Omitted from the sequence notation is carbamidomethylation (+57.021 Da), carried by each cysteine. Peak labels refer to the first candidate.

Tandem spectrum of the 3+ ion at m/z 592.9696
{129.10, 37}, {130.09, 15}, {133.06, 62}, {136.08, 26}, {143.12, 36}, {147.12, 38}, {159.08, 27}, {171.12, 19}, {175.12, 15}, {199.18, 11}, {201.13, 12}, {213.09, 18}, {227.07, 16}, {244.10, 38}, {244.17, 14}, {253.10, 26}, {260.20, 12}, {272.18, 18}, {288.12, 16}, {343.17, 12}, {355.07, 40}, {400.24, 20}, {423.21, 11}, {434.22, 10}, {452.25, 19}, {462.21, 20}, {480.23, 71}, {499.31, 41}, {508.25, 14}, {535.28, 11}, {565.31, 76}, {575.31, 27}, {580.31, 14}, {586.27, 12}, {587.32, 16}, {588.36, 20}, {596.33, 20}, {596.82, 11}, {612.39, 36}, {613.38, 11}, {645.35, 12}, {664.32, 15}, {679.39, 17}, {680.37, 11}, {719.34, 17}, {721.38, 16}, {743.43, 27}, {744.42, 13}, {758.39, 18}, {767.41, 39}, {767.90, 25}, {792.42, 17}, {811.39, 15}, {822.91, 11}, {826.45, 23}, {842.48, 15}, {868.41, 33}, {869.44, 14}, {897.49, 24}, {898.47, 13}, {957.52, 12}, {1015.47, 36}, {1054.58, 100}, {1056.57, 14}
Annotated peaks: 175.12 [y1+] | 272.18 [y2+] | 400.24 [y3+] | 499.31 [y4+] | 612.39 [y5+] | 743.43 [y6+] | 842.48 [y7+] | 957.52 [y8+] | 1054.58 [y9+] | 596.33 [y10++] | 767.41 [y13++] | 244.10 [b2+] | 586.27 [b5+] | 587.32 [y10-H2O++] | 758.39 [y13-H2O++] | 822.91 [y14-NH3++] | 227.07 [b2-NH3+] | 343.17 [int ENV] | 480.23 [int ENVH]
Leading candidate: DQENVHPDVMLVQPR
P(correct): 99%
Modified residues: none
Elemental formula: C75H121N23O25S
Error: +13.8 ppm
Explained intensity: 36%
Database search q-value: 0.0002
Protein match: Importin subunit beta-1 (KPNB1, Q14974)
Residues: 779-793
Measured neutral mass: 1775.887 Da
Residues the ladder does not order: D1-Q2, E3-V5

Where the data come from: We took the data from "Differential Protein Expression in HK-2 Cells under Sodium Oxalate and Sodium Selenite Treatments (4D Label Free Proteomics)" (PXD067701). Material from Homo sapiens was analysed. The sample: strain: HK-2; material: cells; treatment: sodium oxalate. The digest was prepared with trypsin. Measured on Q Exactive (HCD).